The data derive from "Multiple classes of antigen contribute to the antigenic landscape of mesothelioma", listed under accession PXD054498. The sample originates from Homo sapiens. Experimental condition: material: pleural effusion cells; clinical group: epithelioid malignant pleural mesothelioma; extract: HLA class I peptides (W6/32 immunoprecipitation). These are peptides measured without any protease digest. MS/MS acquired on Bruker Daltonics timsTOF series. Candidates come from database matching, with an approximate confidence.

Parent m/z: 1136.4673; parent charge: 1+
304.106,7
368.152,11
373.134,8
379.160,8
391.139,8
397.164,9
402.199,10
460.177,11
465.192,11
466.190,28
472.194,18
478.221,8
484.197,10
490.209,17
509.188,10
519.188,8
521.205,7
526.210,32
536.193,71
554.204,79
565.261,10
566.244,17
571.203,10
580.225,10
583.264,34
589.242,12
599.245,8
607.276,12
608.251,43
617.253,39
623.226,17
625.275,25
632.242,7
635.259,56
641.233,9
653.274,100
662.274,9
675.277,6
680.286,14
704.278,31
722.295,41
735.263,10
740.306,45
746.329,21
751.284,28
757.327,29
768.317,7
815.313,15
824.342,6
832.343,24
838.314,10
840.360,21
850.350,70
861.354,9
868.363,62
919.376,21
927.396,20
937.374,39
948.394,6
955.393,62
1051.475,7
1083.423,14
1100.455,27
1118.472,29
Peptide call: STSDYVSQSY
Chance of being right: 99%
Mods: none | Formula: C48H69N11O21 | Theoretical neutral mass: 1135.4669 Da | Matched intensity: 65% | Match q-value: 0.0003 | Protein match: Ubiquitin carboxyl-terminal hydrolase 47 (USP47, Q96K76) | Order not shown by the fragments: S1-T2
Peaks accounted for: 653.27: b6 | 554.20: b5 | 536.19: b5-H2O | 850.35: b8-H2O | 955.39: b9 | 868.36: b8 | 635.26: b6-H2O | 740.31: b7 | 722.30: b7-H2O | 937.37: b9-H2O | 583.26: y5 | 526.21: a5 | 1118.47: prec-H2O | 466.19: y4-H2O | 625.28: a6 | 840.36: a8 | 746.33: y6 | 927.40: a9 | 566.24: y5-NH3 | 465.19: internal-SDYV | 565.26: y5-H2O | 484.20: y4 | 402.20: internal-VSQS | 861.35: y7 | 397.16: y3 | 391.14: b4 | 379.16: y3-H2O | 478.22: internal-YVSQ | 304.11: internal-TSD | 948.39: y8